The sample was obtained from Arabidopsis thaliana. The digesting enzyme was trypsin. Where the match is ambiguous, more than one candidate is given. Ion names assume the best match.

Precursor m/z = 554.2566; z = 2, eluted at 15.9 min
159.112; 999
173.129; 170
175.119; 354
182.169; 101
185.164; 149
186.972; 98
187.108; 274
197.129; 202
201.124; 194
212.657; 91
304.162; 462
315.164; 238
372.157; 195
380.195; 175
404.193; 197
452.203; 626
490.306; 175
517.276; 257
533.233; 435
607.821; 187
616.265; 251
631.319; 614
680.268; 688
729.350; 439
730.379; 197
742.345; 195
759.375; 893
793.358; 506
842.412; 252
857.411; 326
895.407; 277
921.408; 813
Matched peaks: a2 at 159.112; y1 at 175.119; b2 at 187.108; y2 at 304.162; b3 at 315.164; y7-H2O 2+ at 452.203; y4 at 533.233; y5-CH4SO at 616.265; y5 at 680.268; y6-CH4SO at 729.350; y6 at 793.358; y7-CH4SO at 857.411; y7 at 921.408
Best candidate: SVQIM(ox)NDER
Confidence in the match: confident, 99%
Chemical formula: C43H74N14O18S
Theoretical neutral mass: 1106.5026 Da
Mass error: -3.6 ppm
Explained intensity: 58%
Bonds covered: 6 of 8
Residues the ladder does not order: S1-V2, N6-D7